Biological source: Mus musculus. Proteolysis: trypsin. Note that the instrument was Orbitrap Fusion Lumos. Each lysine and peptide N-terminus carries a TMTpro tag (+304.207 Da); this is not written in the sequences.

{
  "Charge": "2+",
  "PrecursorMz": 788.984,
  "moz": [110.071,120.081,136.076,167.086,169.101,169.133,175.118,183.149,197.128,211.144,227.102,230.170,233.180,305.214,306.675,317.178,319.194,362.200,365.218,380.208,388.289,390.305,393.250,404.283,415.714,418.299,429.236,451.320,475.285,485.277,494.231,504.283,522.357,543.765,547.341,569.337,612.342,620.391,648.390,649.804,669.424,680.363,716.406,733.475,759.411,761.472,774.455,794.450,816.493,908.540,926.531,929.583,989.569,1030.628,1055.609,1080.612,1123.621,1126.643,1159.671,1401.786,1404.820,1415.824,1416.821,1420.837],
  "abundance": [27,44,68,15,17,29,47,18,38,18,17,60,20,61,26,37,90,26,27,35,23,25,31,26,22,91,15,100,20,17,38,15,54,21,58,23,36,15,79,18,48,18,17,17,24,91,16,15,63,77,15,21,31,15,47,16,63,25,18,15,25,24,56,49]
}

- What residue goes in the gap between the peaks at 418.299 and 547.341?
  The spacing comes out at 129.042. That corresponds to glutamate (E), residue mass 129.043.

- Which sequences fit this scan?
  - LETIFFAK - 99%

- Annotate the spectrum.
  * 451.320 = y1
* 522.357 = y2
* 669.424 = y3
* 816.493 = y4
* 929.583 = y5
* 1030.628 = y6
* 1159.671 = y7
* 418.299 = b1
* 547.341 = b2
* 648.390 = b3
* 761.472 = b4
* 908.540 = b5
* 1055.609 = b6
* 1126.643 = b7
* 390.305 = a1
* 620.391 = a3
* 733.475 = a4
* 120.081 = imm. F
* 305.214 = whole tag